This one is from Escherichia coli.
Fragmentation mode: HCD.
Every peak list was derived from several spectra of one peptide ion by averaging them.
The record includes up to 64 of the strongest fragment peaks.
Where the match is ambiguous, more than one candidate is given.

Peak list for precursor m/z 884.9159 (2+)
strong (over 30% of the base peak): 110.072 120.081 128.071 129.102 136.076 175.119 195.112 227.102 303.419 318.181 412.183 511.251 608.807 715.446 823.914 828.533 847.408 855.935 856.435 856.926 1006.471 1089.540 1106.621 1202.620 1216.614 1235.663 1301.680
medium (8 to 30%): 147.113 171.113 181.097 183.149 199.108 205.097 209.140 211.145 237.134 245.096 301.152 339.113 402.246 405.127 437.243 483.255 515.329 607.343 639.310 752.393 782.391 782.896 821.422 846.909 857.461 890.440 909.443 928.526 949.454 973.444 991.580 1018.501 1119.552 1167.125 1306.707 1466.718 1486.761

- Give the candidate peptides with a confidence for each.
  M[+15.9949]PC[+57.0215]T[+27.9949]EDYLSLILNR (probable)

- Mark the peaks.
  136.08,immonium Y
715.45,y6
1106.62,y9
175.12,y1
828.53,y7
1235.66,y10
402.25,y3
181.10,b2-CH4SO
515.33,y4
245.10,b2
405.13,b3

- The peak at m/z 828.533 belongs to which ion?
  Ion y7 is the peak at m/z 828.533: the last 7 residues (LSLILNR), charge 1+.

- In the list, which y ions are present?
  y1, y3, y4, y6, y7, y9 and y10.

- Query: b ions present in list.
  b2 and b3.